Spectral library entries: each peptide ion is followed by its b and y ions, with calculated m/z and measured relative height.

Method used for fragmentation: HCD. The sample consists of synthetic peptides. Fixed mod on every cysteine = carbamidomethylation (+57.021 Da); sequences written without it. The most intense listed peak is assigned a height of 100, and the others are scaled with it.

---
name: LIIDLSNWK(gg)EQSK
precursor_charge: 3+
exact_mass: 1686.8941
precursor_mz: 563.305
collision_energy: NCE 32
productMz: [147.113,227.175,234.145,340.259,362.203,455.286,460.235,491.246,517.257,560.773,568.370,617.315,674.828,731.370,733.384,787.912,919.463,1033.506,1120.538,1233.622,1348.649]
int: [20.0,100.0,40.0,3.0,24.0,12.0,14.0,76.0,15.0,33.0,3.0,44.0,51.0,60.0,95.0,3.0,67.0,56.0,87.0,19.0,26.0]
ion: ["y1+","b2+","y2+","b3+","y3+","b4+","y6++","y4+","y7++","y8++","b5+","y9++","y10++","y11++","y5+","y12++","y6+","y7+","y8+","y9+","y10+"]

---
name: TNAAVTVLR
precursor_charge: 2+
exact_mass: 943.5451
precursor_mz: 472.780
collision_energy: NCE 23
productMz: [175.119,216.098,287.135,288.203,294.197,358.172,365.235,387.271,422.256,457.241,488.319,558.288,587.388,658.425,729.462,843.505]
int: [5.0,65.0,41.0,5.0,1.0,22.0,2.0,9.0,4.0,8.0,70.0,1.0,87.0,71.0,100.0,4.0]
ion: ["y1+","b2+","b3+","y2+","y5++","b4+","y7++","y3+","y8++","b5+","y4+","b6+","y5+","y6+","y7+","y8+"]

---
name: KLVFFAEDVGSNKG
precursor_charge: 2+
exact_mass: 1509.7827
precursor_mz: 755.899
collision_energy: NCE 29
productMz: [204.134,242.186,318.177,341.255,405.209,462.231,488.323,561.299,635.392,676.326,706.429,718.383,805.369,835.471,876.406,950.498,1023.474,1049.567,1106.588,1170.543,1193.620,1269.611,1307.663,1382.695]
int: [41.0,43.6,23.1,92.4,18.0,61.6,48.7,61.6,38.5,30.8,18.0,5.1,28.2,12.8,61.6,35.9,69.3,25.6,12.8,100.0,12.8,77.0,15.4,28.2]
ion: ["y2+","b2+","y3+","b3+","y4+","y5+","b4+","y6+","b5+","y7+","b6+","b13++","y8+","b7+","y9+","b8+","y10+","b9+","b10+","y11+","b11+","y12+","b12+","y13+"]

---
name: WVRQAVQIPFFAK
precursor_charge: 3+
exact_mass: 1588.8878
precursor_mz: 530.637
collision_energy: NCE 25
productMz: [147.113,218.150,285.661,286.155,305.173,321.180,361.715,365.218,370.714,425.745,434.743,442.256,491.285,512.287,570.315,609.340,613.346,641.352,652.877,702.411,722.424,740.420,850.482,868.479,981.563]
int: [1.0,2.0,1.0,3.0,26.0,12.0,4.0,3.0,13.0,4.0,38.0,3.0,7.0,4.0,2.0,100.0,2.0,20.0,12.0,7.0,23.0,18.0,27.0,32.0,9.0]
ion: ["y1+","y2+","b4++","b2+","y5++","b5++","y6++","y3+","b6++","y7++","b7++","b3+","b8++","y4+","b4+","y5+","b10++","b5+","y11++","y12++","y6+","b6+","y7+","b7+","b8+"]

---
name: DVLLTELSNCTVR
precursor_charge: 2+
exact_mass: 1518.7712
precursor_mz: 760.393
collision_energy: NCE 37
productMz: [175.119,215.103,274.187,328.187,375.235,441.271,535.266,540.261,542.318,649.309,653.345,736.341,849.425,978.467,1079.515,1192.599,1305.683]
int: [19.0,100.0,6.0,48.0,5.0,4.0,7.0,3.0,2.0,13.0,2.0,44.0,40.0,32.0,67.0,23.0,5.0]
ion: ["y1+","b2+","y2+","b3+","y3+","b4+","y4+","y9++","b5+","y5+","y11++","y6+","y7+","y8+","y9+","y10+","y11+"]

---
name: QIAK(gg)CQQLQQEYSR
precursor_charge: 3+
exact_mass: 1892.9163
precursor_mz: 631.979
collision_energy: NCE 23
productMz: [175.119,242.150,262.151,313.187,341.661,358.181,405.691,422.211,425.214,462.233,486.240,526.262,542.782,554.257,590.291,606.811,670.307,682.315,715.356,735.362,791.376,810.374,826.894,843.414,883.436,923.458,971.473,1051.517,1084.557,1179.575,1339.606]
int: [5.0,17.0,9.0,4.0,4.0,1.0,10.0,10.0,21.0,11.0,8.0,7.0,9.0,31.0,7.0,2.0,26.0,81.0,3.0,2.0,27.0,95.0,100.0,6.0,7.0,42.0,4.0,12.0,2.0,3.0,5.0]
ion: ["y1+","b2+","y2+","b3+","y5++","b5++","y6++","b6++","y3+","y7++","b7++","y8++","b8++","y4+","y9++","b9++","y10++","y5+","b5+","b11++","y11++","y6+","y12++","b6+","y13++","y7+","b7+","y8+","b8+","y9+","y10+"]

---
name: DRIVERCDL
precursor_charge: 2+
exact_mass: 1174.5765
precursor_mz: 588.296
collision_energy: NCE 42
productMz: [132.102,272.135,385.219,465.235,484.288,522.748,530.782,563.261,613.330,692.303,791.372,904.456]
int: [18.3,26.7,75.0,55.0,48.3,61.7,86.7,28.3,50.0,36.7,100.0,50.0]
ion: ["y1+","b2+","b3+","b7++","b4+","b8++","y8++","y4+","b5+","y5+","y6+","y7+"]